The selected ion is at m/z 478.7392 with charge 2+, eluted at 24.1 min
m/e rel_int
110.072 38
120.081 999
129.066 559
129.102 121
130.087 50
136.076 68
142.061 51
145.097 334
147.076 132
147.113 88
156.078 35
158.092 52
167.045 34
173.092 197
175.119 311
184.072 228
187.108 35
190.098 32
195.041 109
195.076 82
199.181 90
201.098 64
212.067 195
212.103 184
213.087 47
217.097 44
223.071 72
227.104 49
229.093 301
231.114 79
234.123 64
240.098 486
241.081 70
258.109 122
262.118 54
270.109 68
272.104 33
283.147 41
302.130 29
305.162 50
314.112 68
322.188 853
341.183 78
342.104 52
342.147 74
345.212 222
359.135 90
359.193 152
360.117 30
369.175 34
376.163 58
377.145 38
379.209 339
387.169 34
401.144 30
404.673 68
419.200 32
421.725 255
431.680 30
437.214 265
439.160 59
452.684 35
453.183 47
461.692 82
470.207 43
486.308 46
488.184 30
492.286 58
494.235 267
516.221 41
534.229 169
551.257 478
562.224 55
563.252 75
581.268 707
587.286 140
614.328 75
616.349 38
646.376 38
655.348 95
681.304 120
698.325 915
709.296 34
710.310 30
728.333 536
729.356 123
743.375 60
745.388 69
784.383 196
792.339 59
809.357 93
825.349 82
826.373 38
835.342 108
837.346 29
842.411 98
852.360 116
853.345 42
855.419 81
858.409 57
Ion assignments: 120.081 is imm F, 129.102 is y_1-H2O+, 130.087 is y_1-NH3+, 136.076 is imm Y, 145.097 is a_2+, 147.113 is y_1+, 173.092 is b_2+, 302.130 is b_3+, 345.212 is y_3+, 492.286 is y_4+, 655.348 is y_5+, 784.383 is y_6+, 855.419 is y_7+
Proposed peptides:
1. TAEYFPTK, probability 0.99
Molecular formula: C45H65N9O14
Precursor error: -1.3 ppm
Explained intensity: 18%
Cleavages seen: 6 of 7
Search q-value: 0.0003
From protein: Inactive glycosyltransferase 25 family member 3 (Cercam, A3KGW5)
Observed mass: 955.464 Da
Order taken from the database: P6-T7

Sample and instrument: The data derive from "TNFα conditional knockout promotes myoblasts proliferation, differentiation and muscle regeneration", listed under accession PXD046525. The sample was obtained from Mus musculus. Proteins were cut into peptides with trypsin. MS2 spectra: HCD, acquired on Orbitrap Exploris 480.